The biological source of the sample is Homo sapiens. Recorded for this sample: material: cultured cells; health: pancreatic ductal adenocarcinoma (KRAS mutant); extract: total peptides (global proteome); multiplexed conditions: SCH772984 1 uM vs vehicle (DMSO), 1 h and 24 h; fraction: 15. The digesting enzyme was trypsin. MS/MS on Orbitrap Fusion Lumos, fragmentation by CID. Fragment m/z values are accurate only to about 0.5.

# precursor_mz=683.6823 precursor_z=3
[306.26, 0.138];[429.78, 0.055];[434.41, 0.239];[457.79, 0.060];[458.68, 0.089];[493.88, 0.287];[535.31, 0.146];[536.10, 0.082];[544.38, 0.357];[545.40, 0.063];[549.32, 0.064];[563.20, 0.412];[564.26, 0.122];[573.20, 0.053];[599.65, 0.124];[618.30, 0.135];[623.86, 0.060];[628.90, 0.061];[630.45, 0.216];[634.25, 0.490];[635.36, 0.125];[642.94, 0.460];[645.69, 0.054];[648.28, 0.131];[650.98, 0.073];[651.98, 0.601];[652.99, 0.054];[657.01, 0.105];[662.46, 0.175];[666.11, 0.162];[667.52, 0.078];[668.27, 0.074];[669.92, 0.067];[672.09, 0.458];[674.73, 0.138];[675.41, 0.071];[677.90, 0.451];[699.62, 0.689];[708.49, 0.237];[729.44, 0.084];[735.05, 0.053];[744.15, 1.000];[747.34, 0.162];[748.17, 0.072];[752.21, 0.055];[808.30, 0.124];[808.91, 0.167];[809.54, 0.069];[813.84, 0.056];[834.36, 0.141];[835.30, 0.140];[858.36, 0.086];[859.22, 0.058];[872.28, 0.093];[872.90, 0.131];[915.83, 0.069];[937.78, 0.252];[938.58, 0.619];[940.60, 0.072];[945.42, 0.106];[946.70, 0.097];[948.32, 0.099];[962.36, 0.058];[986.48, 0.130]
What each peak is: 306.26: y2, 493.88: b8++, 535.31: b9-H2O++, 544.38: b9++, 563.20: y4, 564.26: y4 13C, 630.45: b4, 634.25: y5, 635.36: y5 13C, 642.94: b11-H2O++, 651.98: b11++, 677.90: parent-H2O+++, 699.62: b12-H2O++, 708.49: b12++, 729.44: b5, 735.05: b13-H2O++, 744.15: b13++, 747.34: y6, 748.17: y6 13C, 808.91: b14++, 834.36: y7, 858.36: b6, 859.22: b6 13C, 872.90: b15++, 937.78: b16++, 945.42: y8-NH3, 962.36: y8, 986.48: b8
Peptide matches: {"[+304.2071]-PGGNVEGATQSLAEQMR": "confident"}
Precursor error: -1.5 ppm
Matched intensity: 63%
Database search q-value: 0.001
From protein: Sequestosome-1 (SQSTM1, Q13501)
Protein positions: 296-312
Measured neutral mass: 2048.025 Da